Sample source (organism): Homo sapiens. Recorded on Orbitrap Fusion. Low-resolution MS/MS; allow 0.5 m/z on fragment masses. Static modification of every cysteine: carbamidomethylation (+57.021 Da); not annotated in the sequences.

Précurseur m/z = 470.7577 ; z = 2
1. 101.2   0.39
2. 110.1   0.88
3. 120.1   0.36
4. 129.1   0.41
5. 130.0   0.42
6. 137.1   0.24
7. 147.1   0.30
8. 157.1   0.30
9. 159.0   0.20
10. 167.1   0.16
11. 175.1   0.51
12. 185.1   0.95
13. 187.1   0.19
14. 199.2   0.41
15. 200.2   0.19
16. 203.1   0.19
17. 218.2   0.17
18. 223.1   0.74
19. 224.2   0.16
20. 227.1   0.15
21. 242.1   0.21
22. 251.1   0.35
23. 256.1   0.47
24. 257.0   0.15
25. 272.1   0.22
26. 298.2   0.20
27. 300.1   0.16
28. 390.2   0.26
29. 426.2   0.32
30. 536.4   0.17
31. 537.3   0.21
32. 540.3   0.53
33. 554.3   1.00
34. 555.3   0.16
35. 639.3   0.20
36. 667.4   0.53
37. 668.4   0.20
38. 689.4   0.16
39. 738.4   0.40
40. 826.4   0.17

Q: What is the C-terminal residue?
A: R = arginine.

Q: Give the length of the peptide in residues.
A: 8 residues in total.

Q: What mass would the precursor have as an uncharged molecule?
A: By the relation M = (m/z − 1.00728) × 2, M is 939.501 Da.

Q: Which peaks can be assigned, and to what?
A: 554.3: y4 | 185.1: y1 | 667.4: y5 | 175.1: a2 | 256.1: b3-H2O | 738.4: y6 | 426.2: y3 | 537.3: y4-NH3 | 668.4: y5 iso1 | 298.2: y2 | 203.1: b2 | 167.1: y1-H2O | 555.3: y4 iso1

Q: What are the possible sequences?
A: DSALQQLR[Label:13C(6)15N(4)] (confident)

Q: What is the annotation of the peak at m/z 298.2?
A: m/z 298.2 is assigned as y2, that is, the last 2 residues (LR), charge 1+.

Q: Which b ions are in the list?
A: b2.